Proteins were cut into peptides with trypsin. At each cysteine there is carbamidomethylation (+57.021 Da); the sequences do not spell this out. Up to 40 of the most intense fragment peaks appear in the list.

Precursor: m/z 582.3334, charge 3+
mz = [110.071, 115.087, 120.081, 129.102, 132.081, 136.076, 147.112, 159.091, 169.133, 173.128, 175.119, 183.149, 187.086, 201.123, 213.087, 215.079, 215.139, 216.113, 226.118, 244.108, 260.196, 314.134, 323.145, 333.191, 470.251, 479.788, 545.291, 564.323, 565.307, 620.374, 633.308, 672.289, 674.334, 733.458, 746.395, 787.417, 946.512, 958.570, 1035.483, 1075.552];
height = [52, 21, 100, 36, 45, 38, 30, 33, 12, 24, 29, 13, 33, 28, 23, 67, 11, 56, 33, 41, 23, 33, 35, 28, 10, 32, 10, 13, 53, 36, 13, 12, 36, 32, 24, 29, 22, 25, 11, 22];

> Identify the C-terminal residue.
That is lysine (K).

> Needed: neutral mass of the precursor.
Applying (m/z − 1.00728) × 3 yields 1743.978 Da.

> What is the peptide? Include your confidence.
KTSLDELPQLFNVLK 99%

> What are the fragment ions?
147.112 -> y1 | 260.196 -> y2 | 620.374 -> y5 | 733.458 -> y6 | 958.570 -> y8 | 479.788 -> y8^2 | 545.291 -> b5 | 674.334 -> b6 | 787.417 -> b7 | 129.102 -> y1-H2O | 120.081 -> imm(F)